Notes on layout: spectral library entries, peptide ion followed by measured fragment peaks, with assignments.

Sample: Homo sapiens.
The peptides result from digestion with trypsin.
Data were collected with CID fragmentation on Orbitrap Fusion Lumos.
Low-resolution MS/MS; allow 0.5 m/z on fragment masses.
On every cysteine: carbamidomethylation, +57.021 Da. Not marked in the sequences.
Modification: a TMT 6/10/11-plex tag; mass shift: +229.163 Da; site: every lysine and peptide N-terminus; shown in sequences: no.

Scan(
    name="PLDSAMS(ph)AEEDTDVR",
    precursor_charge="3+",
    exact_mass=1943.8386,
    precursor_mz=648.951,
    peak_list=[(274.16, 22, "y2"), (368.03, 4), (376.20, 8), (389.27, 12, "y3"), (423.29, 4), (457.21, 26, "b7-H3PO4^2"), (463.16, 5), (473.33, 5), (478.81, 24), (483.84, 4), (490.19, 13, "y4"), (492.82, 100, "b8-H3PO4^2"), (502.16, 8, "y9-H3PO4^2"), (507.41, 3), (513.72, 7), (541.98, 9, "b8^2 or y9-H2O^2"), (548.37, 4), (551.18, 17, "y9^2"), (555.16, 8, "b3"), (557.25, 66, "b9-H3PO4^2"), (558.66, 7), (567.74, 15, "y10-H3PO4^2"), (583.72, 4), (586.99, 9), (594.99, 5), (599.95, 16), (603.26, 4, "y11-H3PO4^2"), (604.30, 11), (605.20, 34, "y5"), (606.21, 37, "b9^2"), (610.25, 5), (621.85, 23, "b10-H3PO4^2"), (624.28, 6, "b4-H2O"), (631.07, 6), (632.06, 5), (634.85, 5), (637.17, 17), (639.77, 13), (642.27, 6, "b4"), (670.69, 10, "b10^2"), (679.07, 7), (679.72, 4), (713.28, 28, "b5"), (714.27, 5, "b5 isotope"), (716.33, 17), (728.13, 5, "b11^2"), (734.20, 65, "y6"), (735.34, 8, "y6 isotope"), (769.48, 7), (778.64, 45, "b12^2"), (787.38, 18, "b13-H3PO4^2"), (827.35, 12, "b13-H2O^2 or b6-NH3"), (836.28, 17, "b13^2"), (844.29, 21, "b6"), (845.21, 11, "b6 isotope"), (863.24, 38, "y7"), (864.42, 6, "y7 isotope"), (885.83, 37, "b14^2"), (913.32, 11, "b7-H3PO4"), (984.39, 7, "b8-H3PO4"), (1003.27, 4, "y9-H3PO4"), (1082.36, 6, "b8"), (1133.04, 18), (1211.57, 6, "b9")]
)
Probability: 0.99

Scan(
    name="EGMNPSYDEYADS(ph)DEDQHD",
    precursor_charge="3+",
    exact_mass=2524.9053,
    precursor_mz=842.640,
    peak_list=[(463.34, 12), (495.81, 22), (514.12, 34, "y4"), (547.18, 24, "b3"), (562.34, 12), (592.21, 11), (626.23, 12), (627.00, 28), (637.78, 35, "y10^2"), (643.00, 13, "y5"), (661.22, 86, "b4"), (662.27, 18, "b4 isotope"), (699.82, 15), (702.26, 11, "y11^2"), (708.52, 80, "b10^2"), (743.61, 20), (744.49, 54), (753.96, 10), (754.97, 13), (758.31, 13, "b5"), (765.83, 17), (767.08, 10), (771.43, 67), (777.44, 100), (783.55, 13), (784.54, 11), (792.59, 30), (793.89, 75), (795.32, 17), (798.13, 73), (818.44, 42), (820.45, 11), (822.14, 12), (823.08, 13), (825.00, 19), (826.17, 12), (827.39, 22), (828.32, 15), (830.75, 16), (881.53, 10), (886.36, 23), (925.13, 24, "y7"), (933.56, 13), (942.16, 35, "b14^2 or y8-H3PO4"), (943.21, 14), (958.33, 15), (1002.49, 10), (1007.27, 11, "b15^2 or y17-H3PO4^2"), (1008.36, 44, "b7"), (1009.24, 19, "b7 isotope"), (1013.13, 22), (1014.09, 16), (1040.14, 36, "y8"), (1041.11, 15, "y8 isotope"), (1111.20, 34, "y9"), (1112.24, 19, "y9 isotope"), (1124.37, 10), (1149.01, 11), (1181.47, 39), (1182.30, 21), (1252.44, 25, "b9"), (1253.26, 29), (1254.41, 20), (1274.93, 10)]
)
Probability: 0.99